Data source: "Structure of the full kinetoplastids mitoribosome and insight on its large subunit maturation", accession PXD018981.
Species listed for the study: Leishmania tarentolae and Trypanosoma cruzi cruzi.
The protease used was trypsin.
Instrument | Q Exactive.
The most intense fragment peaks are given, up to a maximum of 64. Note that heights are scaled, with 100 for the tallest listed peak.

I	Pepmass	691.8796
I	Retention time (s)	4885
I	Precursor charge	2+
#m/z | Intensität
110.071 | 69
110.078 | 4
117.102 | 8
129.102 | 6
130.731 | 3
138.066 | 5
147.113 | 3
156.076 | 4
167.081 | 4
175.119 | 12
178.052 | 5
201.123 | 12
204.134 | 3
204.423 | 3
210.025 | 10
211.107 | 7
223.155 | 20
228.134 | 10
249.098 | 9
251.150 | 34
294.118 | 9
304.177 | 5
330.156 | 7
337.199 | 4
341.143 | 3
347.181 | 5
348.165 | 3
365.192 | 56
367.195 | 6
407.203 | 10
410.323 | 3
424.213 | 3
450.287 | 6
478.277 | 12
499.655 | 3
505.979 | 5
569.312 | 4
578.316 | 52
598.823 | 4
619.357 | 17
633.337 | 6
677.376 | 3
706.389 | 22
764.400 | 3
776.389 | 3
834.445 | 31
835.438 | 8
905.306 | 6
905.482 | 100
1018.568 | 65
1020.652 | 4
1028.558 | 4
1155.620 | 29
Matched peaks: 175.119 y1, 619.357 y5, 706.389 y6, 834.445 y7, 905.482 y8, 1018.568 y9, 1155.620 y10, 578.316 y10^2+, 228.134 b2, 365.192 b3, 478.277 b4, 677.376 b6, 764.400 b7, 569.312 y10-H2O^2+, 633.337 y11-H2O^2+, 211.107 b2-NH3, 347.181 b3-H2O, 348.165 b3-NH3, 337.199 a3, 201.123 SL internal, 223.155 HL-CO internal, 251.150 HL internal, 110.071 imm. H
Sequence: VQHLAQSPFSLR
Estimated probability: 99%
Chemical formula: C62H99N19O17; Mass error: -1.4 ppm; Share of listed intensity explained: 79%; Bond coverage: 7 of 11